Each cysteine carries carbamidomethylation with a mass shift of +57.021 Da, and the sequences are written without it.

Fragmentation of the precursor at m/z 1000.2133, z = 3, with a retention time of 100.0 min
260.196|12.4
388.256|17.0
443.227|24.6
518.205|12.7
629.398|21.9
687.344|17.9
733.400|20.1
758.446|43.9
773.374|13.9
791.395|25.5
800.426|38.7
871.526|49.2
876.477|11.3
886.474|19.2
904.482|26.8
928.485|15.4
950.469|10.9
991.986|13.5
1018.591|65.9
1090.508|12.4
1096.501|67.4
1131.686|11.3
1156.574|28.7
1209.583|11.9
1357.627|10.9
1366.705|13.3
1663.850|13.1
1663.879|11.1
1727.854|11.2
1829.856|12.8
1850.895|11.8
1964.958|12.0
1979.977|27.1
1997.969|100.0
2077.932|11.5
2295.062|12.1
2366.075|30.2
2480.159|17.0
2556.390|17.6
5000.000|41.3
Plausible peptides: {"LNQSPFIQNNPLVECLLFLEQIQLK": "very strong, 99%"}
Elemental formula: C137H220N34O39S; Precursor mass error: +6.1 ppm; Intensity explained: 41%; Bonds covered: 13 of 24; Precursor neutral mass: 2997.618 Da
Explained peaks: 1018.59 y8 | 871.53 y7 | 758.45 y6 | 800.43 b7 | 1156.57 b10 | 443.23 b4 | 629.40 y5 | 687.34 b6 | 2556.39 y21 | 388.26 y3 | 928.49 b8 | 1366.71 b12 | 260.20 y2 | 1850.90 b16-NH3 | 1131.69 y9

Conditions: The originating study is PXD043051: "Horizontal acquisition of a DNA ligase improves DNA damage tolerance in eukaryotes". Sample origin: Adineta vaga. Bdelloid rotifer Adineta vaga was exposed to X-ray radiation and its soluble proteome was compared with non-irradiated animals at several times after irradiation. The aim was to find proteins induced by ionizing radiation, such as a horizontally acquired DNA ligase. Conditions of this sample: material: whole animal soluble protein extract. Digestion of the proteins employed trypsin. What were the spectra measured on? timsTOF Pro.